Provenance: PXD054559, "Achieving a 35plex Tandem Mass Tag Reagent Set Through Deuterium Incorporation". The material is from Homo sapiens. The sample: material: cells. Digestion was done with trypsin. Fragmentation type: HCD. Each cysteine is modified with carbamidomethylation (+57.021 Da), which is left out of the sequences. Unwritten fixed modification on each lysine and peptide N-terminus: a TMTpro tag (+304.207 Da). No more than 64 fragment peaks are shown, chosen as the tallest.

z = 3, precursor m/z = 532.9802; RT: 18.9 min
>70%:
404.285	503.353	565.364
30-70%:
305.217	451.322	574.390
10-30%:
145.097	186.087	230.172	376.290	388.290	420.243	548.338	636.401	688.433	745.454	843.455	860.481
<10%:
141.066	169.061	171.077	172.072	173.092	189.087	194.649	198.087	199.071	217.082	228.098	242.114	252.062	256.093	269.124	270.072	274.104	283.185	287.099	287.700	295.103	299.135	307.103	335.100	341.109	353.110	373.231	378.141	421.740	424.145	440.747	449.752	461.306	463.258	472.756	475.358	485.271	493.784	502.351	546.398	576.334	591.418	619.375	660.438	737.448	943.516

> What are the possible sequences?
{"VVANGDTANK": "confident"}

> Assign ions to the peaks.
{"451.322": "y1", "565.364": "y2", "283.185": "y2 2+", "636.401": "y3", "737.448": "y4", "404.285": "b1", "503.353": "b2", "574.390": "b3", "688.433": "b4", "745.454": "b5", "860.481": "b6", "548.338": "y2-NH3", "619.375": "y3-NH3", "843.455": "b6-NH3", "943.516": "b7-H2O", "376.290": "a1", "475.358": "a2", "546.398": "a3", "660.438": "a4", "145.097": "internal TA-CO", "172.072": "internal NG", "173.092": "internal TA", "186.087": "internal AN", "189.087": "internal DT-CO", "199.071": "internal DT-H2O", "217.082": "internal DT", "256.093": "internal GDT-H2O", "274.104": "internal GDT", "287.099": "internal NGD", "305.217": "cleaved tag"}